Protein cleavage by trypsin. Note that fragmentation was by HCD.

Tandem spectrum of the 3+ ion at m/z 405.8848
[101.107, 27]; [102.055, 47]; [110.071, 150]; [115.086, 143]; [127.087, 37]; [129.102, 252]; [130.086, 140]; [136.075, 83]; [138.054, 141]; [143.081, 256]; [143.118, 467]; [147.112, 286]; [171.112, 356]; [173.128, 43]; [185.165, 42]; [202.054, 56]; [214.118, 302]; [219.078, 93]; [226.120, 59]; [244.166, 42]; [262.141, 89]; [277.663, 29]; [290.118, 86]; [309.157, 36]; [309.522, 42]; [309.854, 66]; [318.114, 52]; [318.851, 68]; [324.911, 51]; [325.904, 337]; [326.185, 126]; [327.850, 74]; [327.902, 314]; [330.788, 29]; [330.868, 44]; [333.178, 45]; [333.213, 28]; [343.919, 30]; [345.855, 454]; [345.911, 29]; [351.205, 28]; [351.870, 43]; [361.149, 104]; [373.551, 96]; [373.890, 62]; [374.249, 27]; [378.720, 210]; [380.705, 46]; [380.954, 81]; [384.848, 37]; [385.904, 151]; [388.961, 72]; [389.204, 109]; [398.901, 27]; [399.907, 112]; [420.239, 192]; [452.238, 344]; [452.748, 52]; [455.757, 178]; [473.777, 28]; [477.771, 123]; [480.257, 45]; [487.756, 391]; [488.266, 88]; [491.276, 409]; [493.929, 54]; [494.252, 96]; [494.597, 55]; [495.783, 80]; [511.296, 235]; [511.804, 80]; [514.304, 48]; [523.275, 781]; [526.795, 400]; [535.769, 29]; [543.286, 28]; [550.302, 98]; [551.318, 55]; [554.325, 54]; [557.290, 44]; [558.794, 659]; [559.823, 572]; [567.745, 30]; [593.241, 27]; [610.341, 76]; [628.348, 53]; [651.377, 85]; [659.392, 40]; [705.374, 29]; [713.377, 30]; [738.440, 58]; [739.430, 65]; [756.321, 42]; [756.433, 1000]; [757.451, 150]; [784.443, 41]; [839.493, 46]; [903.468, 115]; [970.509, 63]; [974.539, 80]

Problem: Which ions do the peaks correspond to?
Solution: [(101.107, "imm K"), (129.102, "y1-H2O+"), (130.086, "y1-NH3+"), (143.118, "a2+"), (147.112, "y1+"), (171.112, "b2+"), (214.118, "internal AAA"), (262.141, "y2+"), (290.118, "internal AAM[Oxidation]"), (333.178, "y3+"), (378.720, "y7++"), (420.239, "y8-CH4SO++"), (452.238, "y8++"), (455.757, "y9-CH4SO++"), (487.756, "y9++"), (491.276, "y10-CH4SO++"), (523.275, "y10++"), (526.795, "y11-CH4SO++"), (543.286, "y5-NH3+"), (558.794, "y11++"), (756.433, "y7+"), (903.468, "y8+")]

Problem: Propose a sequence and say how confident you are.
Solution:
1. VAAAM[Oxidation]PVRAADK [0.90]

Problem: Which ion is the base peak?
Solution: The annotation at m/z 756.433 is y7+, which stands for the last 7 residues (PVRAADK), charge 1+.

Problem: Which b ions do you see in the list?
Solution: b2.

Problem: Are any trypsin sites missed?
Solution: n = 1; after R8.

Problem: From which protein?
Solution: SNW domain-containing protein 1 (SNW1, Q13573), residues 159 to 170.